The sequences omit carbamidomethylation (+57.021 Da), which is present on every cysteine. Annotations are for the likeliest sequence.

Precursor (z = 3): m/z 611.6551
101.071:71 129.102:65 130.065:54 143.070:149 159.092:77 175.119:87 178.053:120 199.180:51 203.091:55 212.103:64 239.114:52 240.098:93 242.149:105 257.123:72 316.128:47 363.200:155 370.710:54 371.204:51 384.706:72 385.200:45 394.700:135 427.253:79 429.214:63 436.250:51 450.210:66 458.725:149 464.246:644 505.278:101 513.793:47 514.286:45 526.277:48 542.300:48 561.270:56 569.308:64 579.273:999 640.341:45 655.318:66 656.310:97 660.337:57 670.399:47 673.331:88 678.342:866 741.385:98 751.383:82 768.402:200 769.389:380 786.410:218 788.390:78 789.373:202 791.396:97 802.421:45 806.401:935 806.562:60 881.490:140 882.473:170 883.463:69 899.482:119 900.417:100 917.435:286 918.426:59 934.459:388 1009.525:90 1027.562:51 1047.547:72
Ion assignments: 175.119 y1 +R | 363.200 y3 +ST | 464.246 y4 +T | 579.273 y5 +D | 678.342 y6 +V | 806.401 y7 +Q | 934.459 y8 +Q | 1047.547 y9 +L | 802.421 y13 2+ | 673.331 b5 | 786.410 b6 +L | 1027.562 b8 +LQ | 514.286 b8 2+ | 561.270 y5-H2O | 660.337 y6-H2O | 788.390 y7-H2O | 789.373 y7-NH3 | 394.700 y7-H2O 2+ | 917.435 y8-NH3 | 458.725 y8-H2O 2+ | 212.103 b2-H2O | 526.277 b4-H2O | 655.318 b5-H2O | 656.310 b5-NH3 | 768.402 b6-H2O | 769.389 b6-NH3 | 384.706 b6-H2O 2+ | 385.200 b6-NH3 2+ | 881.490 b7-H2O | 882.473 b7-NH3 | 505.278 b8-H2O 2+ | 569.308 b9-H2O 2+ | 101.071 a1 | 242.149 int(LQ) | 257.123 int(QQ) | 316.128 int(WE) | 429.214 int(WEL) | 542.300 int(WELL) | 159.092 Imm-W
Peptide call: QTKWELLQQVDTSTR
Estimated confidence: 0.99
Modifications: none
Molecular formula: C79H129N23O27
Calculated monoisotopic mass: 1831.9428 Da
Matched intensity: 80%
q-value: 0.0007
Source protein: Keratin, type II cytoskeletal 1 (KRT1, P04264)
Residues: 209-223

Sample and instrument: Species: Homo sapiens. Digestion was done with trypsin. These are HCD spectra acquired on Q Exactive Plus.